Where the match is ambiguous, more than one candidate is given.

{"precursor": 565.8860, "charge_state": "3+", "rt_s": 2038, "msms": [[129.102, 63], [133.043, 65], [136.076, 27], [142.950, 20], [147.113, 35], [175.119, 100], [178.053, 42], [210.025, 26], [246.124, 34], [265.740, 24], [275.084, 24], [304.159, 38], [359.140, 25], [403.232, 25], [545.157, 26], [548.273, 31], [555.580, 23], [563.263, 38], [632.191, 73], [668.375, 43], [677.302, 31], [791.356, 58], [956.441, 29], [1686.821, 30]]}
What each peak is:
- 133.043: a1
- 175.119: y1
- 304.159: y2
- 403.232: y3
- 545.157: b4
- 563.263: y4
- 632.191: b5
- 677.302: y5
- 791.356: y6
Call: C[+57.0215]SHC[+57.0215]SIC[+57.0215]NNC[+57.0215]VER [0.99]
Modifications: carbamidomethylation on C1, carbamidomethylation on C4, carbamidomethylation on C7 and carbamidomethylation on C10; Elemental formula: C62H102N24O24S4; Bond coverage: 8 of 12; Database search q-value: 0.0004; Precursor neutral mass: 1694.636 Da

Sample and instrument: Origin (species): Arabidopsis thaliana. Sample conditions: material: flowers, immunoprecipitated. Digest: trypsin. The instrument used was Q Exactive.